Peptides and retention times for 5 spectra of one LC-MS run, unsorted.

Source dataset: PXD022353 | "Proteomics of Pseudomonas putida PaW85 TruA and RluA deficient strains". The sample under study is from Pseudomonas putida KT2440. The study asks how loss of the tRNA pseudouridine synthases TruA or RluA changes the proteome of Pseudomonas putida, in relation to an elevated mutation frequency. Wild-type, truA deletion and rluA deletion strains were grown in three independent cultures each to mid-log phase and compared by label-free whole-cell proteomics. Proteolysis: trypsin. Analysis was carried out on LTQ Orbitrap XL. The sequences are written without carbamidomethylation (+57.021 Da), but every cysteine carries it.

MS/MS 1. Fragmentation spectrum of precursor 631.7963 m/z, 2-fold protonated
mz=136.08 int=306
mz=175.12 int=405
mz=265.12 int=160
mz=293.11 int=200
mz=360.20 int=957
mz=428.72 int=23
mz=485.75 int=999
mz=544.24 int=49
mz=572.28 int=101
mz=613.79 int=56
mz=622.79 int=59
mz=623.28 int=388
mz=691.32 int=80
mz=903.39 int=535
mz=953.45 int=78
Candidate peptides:
#1 YENGARPDNAR [0.99]
Assignments:
mz=136.08 int=306 = imm. Y
mz=175.12 int=405 = y_1
mz=265.12 int=160 = a_2
mz=293.11 int=200 = b_2
mz=360.20 int=957 = y_3
mz=428.72 int=23 = y_8^2
mz=485.75 int=999 = y_9^2
mz=544.24 int=49 = ?
mz=572.28 int=101 = y_5
mz=613.79 int=56 = ?
mz=622.79 int=59 = p-H2O^2
mz=623.28 int=388 = p-NH3^2
mz=691.32 int=80 = b_6
mz=903.39 int=535 = b_8
mz=953.45 int=78 = ?
Recorded at 27.6 min

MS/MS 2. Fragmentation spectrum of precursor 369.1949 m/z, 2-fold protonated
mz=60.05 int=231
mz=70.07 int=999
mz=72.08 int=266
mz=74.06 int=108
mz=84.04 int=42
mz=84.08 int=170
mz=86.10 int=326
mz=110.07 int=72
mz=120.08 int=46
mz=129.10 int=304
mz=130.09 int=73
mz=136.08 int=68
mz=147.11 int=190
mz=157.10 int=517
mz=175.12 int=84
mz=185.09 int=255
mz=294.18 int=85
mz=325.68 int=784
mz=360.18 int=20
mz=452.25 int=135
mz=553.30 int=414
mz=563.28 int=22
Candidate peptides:
#1 SPTGTFK [0.99]
Assignments:
mz=60.05 int=231 = a_1
mz=70.07 int=999 = imm. P
mz=72.08 int=266 = ?
mz=74.06 int=108 = imm. T
mz=84.04 int=42 = ?
mz=84.08 int=170 = imm. K-NH3
mz=86.10 int=326 = ?
mz=110.07 int=72 = ?
mz=120.08 int=46 = imm. F
mz=129.10 int=304 = y_1-H2O
mz=130.09 int=73 = y_1-NH3
mz=136.08 int=68 = ?
mz=147.11 int=190 = y_1
mz=157.10 int=517 = a_2
mz=175.12 int=84 = ?
mz=185.09 int=255 = b_2
mz=294.18 int=85 = y_2
mz=325.68 int=784 = y_6^2
mz=360.18 int=20 = ?
mz=452.25 int=135 = y_4
mz=553.30 int=414 = y_5
mz=563.28 int=22 = ?
Recorded at 38.1 min

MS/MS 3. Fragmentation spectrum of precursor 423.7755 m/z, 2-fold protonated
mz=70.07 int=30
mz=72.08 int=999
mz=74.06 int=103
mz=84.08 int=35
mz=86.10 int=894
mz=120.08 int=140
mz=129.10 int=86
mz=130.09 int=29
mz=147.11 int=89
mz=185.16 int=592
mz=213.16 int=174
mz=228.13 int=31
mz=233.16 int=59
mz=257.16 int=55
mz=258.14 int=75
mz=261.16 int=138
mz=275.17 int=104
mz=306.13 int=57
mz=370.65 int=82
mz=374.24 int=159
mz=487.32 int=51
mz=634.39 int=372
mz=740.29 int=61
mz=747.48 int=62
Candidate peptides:
#1 VLFLVQK [0.99]
Assignments:
mz=70.07 int=30 = ?
mz=72.08 int=999 = imm. V
mz=74.06 int=103 = ?
mz=84.08 int=35 = imm. K-NH3
mz=86.10 int=894 = imm. L/I
mz=120.08 int=140 = imm. F
mz=129.10 int=86 = y_1-H2O
mz=130.09 int=29 = y_1-NH3
mz=147.11 int=89 = y_1
mz=185.16 int=592 = a_2
mz=213.16 int=174 = b_2
mz=228.13 int=31 = internal VQ
mz=233.16 int=59 = internal LF-CO
mz=257.16 int=55 = y_2-H2O
mz=258.14 int=75 = y_2-NH3
mz=261.16 int=138 = internal LF
mz=275.17 int=104 = y_2
mz=306.13 int=57 = ?
mz=370.65 int=82 = ?
mz=374.24 int=159 = y_3
mz=487.32 int=51 = y_4
mz=634.39 int=372 = y_5
mz=740.29 int=61 = ?
mz=747.48 int=62 = y_6
Recorded at 129.5 min

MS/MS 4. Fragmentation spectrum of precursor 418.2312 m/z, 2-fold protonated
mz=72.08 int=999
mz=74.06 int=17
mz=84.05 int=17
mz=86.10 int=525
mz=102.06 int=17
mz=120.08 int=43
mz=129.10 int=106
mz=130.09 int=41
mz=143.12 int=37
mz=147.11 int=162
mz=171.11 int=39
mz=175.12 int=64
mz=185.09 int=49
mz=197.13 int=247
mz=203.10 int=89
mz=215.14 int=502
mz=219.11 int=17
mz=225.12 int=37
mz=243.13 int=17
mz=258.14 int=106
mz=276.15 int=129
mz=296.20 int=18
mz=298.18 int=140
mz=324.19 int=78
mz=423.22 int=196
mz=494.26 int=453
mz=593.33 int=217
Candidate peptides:
#1 ELVAFEK [0.99]
Assignments:
mz=72.08 int=999 = imm. V
mz=74.06 int=17 = ?
mz=84.05 int=17 = imm. E-H2O
mz=86.10 int=525 = imm. L/I
mz=102.06 int=17 = a_1
mz=120.08 int=43 = imm. F
mz=129.10 int=106 = y_1-H2O
mz=130.09 int=41 = y_1-NH3
mz=143.12 int=37 = internal VA-CO
mz=147.11 int=162 = y_1
mz=171.11 int=39 = internal VA
mz=175.12 int=64 = ?
mz=185.09 int=49 = ?
mz=197.13 int=247 = ?
mz=203.10 int=89 = ?
mz=215.14 int=502 = a_2
mz=219.11 int=17 = internal AF
mz=225.12 int=37 = b_2-H2O
mz=243.13 int=17 = b_2
mz=258.14 int=106 = y_2-H2O
mz=276.15 int=129 = y_2
mz=296.20 int=18 = ?
mz=298.18 int=140 = ?
mz=324.19 int=78 = b_3-H2O
mz=423.22 int=196 = y_3
mz=494.26 int=453 = y_4
mz=593.33 int=217 = y_5
Recorded at 94.7 min

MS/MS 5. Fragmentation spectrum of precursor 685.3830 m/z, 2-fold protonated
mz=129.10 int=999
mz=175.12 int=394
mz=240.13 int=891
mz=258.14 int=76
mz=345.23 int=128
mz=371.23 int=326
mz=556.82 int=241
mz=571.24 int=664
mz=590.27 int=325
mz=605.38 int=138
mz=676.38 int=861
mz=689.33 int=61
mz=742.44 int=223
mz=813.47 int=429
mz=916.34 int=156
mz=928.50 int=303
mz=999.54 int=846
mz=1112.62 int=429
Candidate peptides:
#1 EKIADAHFIGIR [0.99]
Assignments:
mz=129.10 int=999 = ?
mz=175.12 int=394 = y_1
mz=240.13 int=891 = b_2-H2O
mz=258.14 int=76 = b_2
mz=345.23 int=128 = y_3
mz=371.23 int=326 = b_3
mz=556.82 int=241 = y_10^2
mz=571.24 int=664 = ?
mz=590.27 int=325 = ?
mz=605.38 int=138 = y_5
mz=676.38 int=861 = p-H2O^2
mz=689.33 int=61 = ?
mz=742.44 int=223 = y_6
mz=813.47 int=429 = y_7
mz=916.34 int=156 = ?
mz=928.50 int=303 = y_8
mz=999.54 int=846 = y_9
mz=1112.62 int=429 = y_10
Recorded at 100.0 min